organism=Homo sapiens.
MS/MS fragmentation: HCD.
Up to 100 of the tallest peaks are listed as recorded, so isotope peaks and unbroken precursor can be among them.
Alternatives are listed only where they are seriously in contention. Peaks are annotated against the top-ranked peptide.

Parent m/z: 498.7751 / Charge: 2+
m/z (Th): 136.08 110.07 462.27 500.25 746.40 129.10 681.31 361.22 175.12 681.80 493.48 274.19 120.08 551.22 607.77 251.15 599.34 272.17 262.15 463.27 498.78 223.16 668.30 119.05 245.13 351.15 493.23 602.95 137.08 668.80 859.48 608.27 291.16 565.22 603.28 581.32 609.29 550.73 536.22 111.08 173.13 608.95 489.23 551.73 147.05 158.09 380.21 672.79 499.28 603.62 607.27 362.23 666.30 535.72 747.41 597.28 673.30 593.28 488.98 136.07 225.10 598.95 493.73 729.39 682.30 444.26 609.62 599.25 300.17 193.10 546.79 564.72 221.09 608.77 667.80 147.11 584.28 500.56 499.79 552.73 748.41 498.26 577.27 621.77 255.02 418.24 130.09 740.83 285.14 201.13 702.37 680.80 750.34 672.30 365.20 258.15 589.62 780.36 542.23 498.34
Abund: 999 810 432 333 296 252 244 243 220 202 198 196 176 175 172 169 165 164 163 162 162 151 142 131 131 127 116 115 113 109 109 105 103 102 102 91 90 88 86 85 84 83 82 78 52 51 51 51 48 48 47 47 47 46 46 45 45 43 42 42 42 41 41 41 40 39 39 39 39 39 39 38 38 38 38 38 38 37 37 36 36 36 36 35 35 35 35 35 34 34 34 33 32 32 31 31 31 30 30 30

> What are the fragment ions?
[(110.07, "immonium H"), (111.08, "immonium H M+1"), (120.08, "immonium F"), (158.09, "y1-NH3"), (175.12, "y1"), (223.16, "a2"), (245.13, "y2-NH3"), (251.15, "b2"), (262.15, "y2"), (291.16, "y5-H2O++"), (300.17, "y5++"), (361.22, "y3"), (362.23, "y3 M+1"), (380.21, "b3-H2O"), (444.26, "y4-H2O"), (462.27, "y4"), (463.27, "y4 M+1"), (498.78, "precursor++"), (499.28, "precursor++ M+1"), (581.32, "y5-H2O"), (746.40, "y6"), (747.41, "y6 M+1"), (748.41, "y6 M+2"), (859.48, "y7")]

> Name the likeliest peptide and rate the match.
HLFHTVSR
Probability correct: 0.99